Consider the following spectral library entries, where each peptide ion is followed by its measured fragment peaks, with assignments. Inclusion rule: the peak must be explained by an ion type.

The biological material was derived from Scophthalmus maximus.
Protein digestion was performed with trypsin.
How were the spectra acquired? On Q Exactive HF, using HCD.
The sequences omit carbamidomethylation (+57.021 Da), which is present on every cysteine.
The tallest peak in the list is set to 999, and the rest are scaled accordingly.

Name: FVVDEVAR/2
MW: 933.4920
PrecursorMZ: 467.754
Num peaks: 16
120.081 658 immonium F
175.119 85 y1
201.124 61 int. EV-CO
217.082 31 int. DE-CO
219.149 700 a2
227.067 54 int. DE-H2O
229.118 57 int. EV
245.076 41 int. DE
247.144 242 b2
300.155 63 int. EVA
344.144 39 int. VDE
345.226 38 y3
474.268 164 y4
589.294 323 y5
688.362 999 y6
787.431 105 y7
Probability correct: 99%

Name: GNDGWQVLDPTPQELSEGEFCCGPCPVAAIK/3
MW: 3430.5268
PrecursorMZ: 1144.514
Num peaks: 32
129.102 191 y1-H2O
130.086 272 y1-NH3
147.113 797 y1
226.119 189 int. PQ
260.197 476 y2
331.234 621 y3
355.163 261 int. PQE
402.271 974 y4
502.203 168 a5
530.195 196 b5
598.392 600 y6
641.231 207 b6-NH3
658.261 248 b6
740.299 333 b7-NH3
757.319 397 b7
853.384 475 b8-NH3
855.469 394 y8
870.409 506 b8
912.498 754 y9
985.436 365 b9
1072.530 505 y10
1116.505 175 y20-NH3²⁺
1125.508 999 y30³⁺
1166.515 192 b11-NH3
1183.527 503 b11
1224.060 181 y22²⁺
1224.556 495 y22²⁺ iso1
1232.561 503 y11
1379.625 239 y12
1380.627 361 y12 iso1
1565.690 288 y14
1566.687 441 y14 iso1
Probability correct: 99%

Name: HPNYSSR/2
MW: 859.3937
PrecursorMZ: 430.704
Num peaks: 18
110.071 999 immonium H
112.087 26 immonium R-NH3
136.076 79 immonium Y
158.093 26 y1-NH3
175.119 73 y1
212.104 59 int. PN
235.118 158 b2
331.151 74 b3-H2O
349.186 31 y3
353.662 42 y6-NH3²⁺
362.174 253 y6²⁺
421.698 609 precursor-H2O²⁺
512.246 132 y4
609.261 186 y5-NH3
626.289 294 y5
705.334 32 y6-H2O
706.322 42 y6-NH3
723.342 856 y6
Probability correct: 99%

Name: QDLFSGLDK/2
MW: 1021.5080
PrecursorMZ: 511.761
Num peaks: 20
120.081 999 immonium F
129.102 274 y1-H2O
130.086 184 y1-NH3
147.113 310 y1
226.083 206 b2-H2O
227.066 87 b2-NH3
244.093 162 b2
244.130 151 y2-H2O
262.140 276 y2
340.148 85 b3-NH3
357.177 92 b3
432.246 300 y4
502.756 857 precursor-H2O²⁺
519.277 868 y5
630.289 98 b6-H2O
666.345 617 y6
743.375 98 b7-H2O
779.428 370 y7
858.403 110 b8-H2O
894.465 186 y8
Probability correct: 99%

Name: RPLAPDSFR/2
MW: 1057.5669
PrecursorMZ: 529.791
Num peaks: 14
112.087 111 immonium R-NH3
120.081 187 immonium F
157.109 351 y1-H2O
158.092 122 y1-NH3
175.119 416 y1
409.220 705 y3
520.787 406 precursor-H2O²⁺
521.279 999 precursor-NH3²⁺
604.274 110 y5-NH3
621.301 118 y5
650.363 718 b6
737.394 180 b7
884.456 106 b8
902.473 613 y8
Probability correct: 99%